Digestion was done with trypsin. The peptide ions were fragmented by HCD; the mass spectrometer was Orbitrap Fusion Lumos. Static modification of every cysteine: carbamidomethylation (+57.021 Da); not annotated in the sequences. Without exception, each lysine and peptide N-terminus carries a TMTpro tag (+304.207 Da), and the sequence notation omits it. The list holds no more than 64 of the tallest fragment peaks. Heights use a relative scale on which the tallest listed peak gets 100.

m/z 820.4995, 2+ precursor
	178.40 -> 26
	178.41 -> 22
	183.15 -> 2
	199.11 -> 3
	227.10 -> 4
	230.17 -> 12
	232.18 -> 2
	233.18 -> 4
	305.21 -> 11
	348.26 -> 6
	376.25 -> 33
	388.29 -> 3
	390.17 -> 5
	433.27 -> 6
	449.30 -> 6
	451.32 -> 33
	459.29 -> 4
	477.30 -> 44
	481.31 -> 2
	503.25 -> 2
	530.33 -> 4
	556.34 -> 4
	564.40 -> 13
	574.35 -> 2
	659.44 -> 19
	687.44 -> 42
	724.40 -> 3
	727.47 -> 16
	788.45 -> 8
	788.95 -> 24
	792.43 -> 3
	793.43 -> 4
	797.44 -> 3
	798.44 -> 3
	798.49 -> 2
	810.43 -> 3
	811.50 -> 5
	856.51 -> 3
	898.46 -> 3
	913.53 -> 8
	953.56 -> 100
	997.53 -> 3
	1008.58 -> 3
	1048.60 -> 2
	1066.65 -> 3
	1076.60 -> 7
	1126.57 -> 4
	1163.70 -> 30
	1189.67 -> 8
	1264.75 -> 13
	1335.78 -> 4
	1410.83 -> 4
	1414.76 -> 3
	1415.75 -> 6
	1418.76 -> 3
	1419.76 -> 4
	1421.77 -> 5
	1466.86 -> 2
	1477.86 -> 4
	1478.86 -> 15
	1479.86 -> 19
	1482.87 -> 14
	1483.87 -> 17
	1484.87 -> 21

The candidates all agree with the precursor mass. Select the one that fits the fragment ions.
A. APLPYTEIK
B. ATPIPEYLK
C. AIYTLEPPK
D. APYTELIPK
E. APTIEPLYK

ATPIPEYLK, labeled B. In terms of matched b and y ions, the counts are 6 for A, 15 for B, 4 for C, 4 for D and 10 for E.

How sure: 99%
Peaks accounted for: 953.56 (y5) | 477.30 (b2) | 687.44 (b4) | 451.32 (y1) | 376.25 (b1) | 1163.70 (y7) | 659.44 (a4) | 727.47 (y3) | 564.40 (y2) | 1264.75 (y8) | 305.21 (tag ion) | 1189.67 (b8) | 913.53 (b6) | 1076.60 (b7) | 348.26 (a1) | 449.30 (a2) | 811.50 (parent-H2O++) | 390.17 (PEY internal) | 556.34 (b3-H2O) | 227.10 (PE internal) | 459.29 (b2-H2O) | 1066.65 (y6) | 856.51 (y4) | 199.11 (TP internal) | 1048.60 (a7) | 574.35 (b3) | 503.25 (IPEY internal)